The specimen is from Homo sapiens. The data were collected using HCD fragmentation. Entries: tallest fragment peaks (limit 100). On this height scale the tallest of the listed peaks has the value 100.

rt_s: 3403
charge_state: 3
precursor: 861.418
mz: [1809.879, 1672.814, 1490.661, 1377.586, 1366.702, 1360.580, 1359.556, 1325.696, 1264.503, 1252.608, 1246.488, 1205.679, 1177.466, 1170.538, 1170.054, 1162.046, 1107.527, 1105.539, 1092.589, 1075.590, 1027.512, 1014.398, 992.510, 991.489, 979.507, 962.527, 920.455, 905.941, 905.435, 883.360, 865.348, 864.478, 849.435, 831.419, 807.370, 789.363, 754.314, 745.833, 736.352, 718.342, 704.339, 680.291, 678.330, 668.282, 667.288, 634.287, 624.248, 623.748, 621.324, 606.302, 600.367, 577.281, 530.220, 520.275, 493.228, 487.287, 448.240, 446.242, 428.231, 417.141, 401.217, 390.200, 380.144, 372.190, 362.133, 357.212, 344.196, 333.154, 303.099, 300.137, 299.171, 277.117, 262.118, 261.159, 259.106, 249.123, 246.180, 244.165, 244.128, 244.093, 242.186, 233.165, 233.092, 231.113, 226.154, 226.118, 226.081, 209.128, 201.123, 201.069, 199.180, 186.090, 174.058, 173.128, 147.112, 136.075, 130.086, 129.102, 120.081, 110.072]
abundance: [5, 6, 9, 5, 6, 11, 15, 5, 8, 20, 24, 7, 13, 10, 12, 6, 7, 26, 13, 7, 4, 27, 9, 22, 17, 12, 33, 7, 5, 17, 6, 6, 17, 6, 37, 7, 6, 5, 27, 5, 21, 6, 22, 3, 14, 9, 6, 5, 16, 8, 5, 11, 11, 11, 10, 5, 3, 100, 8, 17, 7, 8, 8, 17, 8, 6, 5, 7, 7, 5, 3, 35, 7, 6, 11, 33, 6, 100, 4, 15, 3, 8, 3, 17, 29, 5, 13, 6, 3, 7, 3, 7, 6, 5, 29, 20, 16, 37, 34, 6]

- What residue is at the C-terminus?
  Lysine, K.

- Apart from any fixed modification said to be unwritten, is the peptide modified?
  Yes, the peptide bears acetylation on the N-terminus.

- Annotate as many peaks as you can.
  110.072: imm. H; 129.102: y1-H2O+; 130.086: y1-NH3+; 136.075: imm. Y; 147.112: y1+; 174.058: b1+; 226.154: y2-H2O+; 244.165: y2+; 303.099: b2+; 357.212: internal-IKD; 362.133: internal-DTY-H2O; 380.144: internal-DTY; 417.141: b3+; 487.287: y4+; 493.228: internal-IDTY; 520.275: internal-YIKD; 530.220: b4+; 600.367: y5+; 623.748: b10-H2O++; 624.248: b10-NH3++; 667.288: b5+; 680.291: b11-H2O++; 745.833: b12++; 754.314: b6+; 864.478: y7+; 865.348: b7-H2O+; 883.360: b7+; 979.507: y8+; 1014.398: b8+; 1092.589: y9+; 1170.054: b19++; 1177.466: b9+; 1205.679: y10+; 1246.488: b10-H2O+; 1264.503: b10+; 1359.556: b11-H2O+; 1377.586: b11+; 1490.661: b12+

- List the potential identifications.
  [+42.0106]-MENIHSEMYSLLIDTYIKDPK
Probability: 0.99